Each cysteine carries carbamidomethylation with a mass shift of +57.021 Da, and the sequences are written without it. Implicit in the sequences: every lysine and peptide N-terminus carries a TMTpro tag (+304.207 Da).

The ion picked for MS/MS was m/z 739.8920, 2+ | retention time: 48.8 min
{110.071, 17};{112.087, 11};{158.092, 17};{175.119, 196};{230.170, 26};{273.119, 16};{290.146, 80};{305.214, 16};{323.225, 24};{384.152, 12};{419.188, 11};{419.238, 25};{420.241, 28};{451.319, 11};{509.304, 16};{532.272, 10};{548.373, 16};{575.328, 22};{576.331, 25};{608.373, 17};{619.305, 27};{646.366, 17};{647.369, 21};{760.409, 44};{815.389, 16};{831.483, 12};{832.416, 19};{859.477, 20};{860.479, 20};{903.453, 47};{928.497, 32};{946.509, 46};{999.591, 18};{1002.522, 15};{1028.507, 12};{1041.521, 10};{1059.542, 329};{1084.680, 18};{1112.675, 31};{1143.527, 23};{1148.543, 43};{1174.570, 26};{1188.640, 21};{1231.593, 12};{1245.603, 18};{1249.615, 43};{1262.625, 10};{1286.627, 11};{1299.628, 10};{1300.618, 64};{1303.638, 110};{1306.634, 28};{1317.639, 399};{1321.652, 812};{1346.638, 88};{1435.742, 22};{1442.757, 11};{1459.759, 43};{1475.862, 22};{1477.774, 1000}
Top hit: DGVANVSIEDR
ID confidence: 99%
PTMs: only the fixed ones; Formula: C55[13C]7H104N16[15N]2O23; Calculated monoisotopic mass: 1477.7697 Da; Error: -0.2 ppm; Matched intensity: 22%; Bond coverage: 9 of 10; Neutral mass: 1477.769 Da; Order not shown by the fragments: N5-V6
Ions assigned:
  1059.542 y10
  175.119 y1
  290.146 y2
  903.453 y8
  420.241 b1
  619.305 y5
  576.331 b3
  647.369 b4
  860.479 b6
  832.416 y7
  158.092 y1-NH3
  305.214 whole tag
  815.389 y7-NH3
  273.119 y2-NH3
  1002.522 y9
  419.188 y3
  112.087 imm. R-NH3
  532.272 y4

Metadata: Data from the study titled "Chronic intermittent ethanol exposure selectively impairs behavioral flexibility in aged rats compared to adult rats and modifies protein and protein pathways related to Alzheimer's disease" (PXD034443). This one is from Rattus norvegicus. The sample: material: hippocampus; time: young adult (8 weeks old at start); tmt mix: ethanol gavage and water gavage rats; fraction: 10. Peptides were generated by digestion with trypsin. For these measurements the instrument was Q Exactive HF.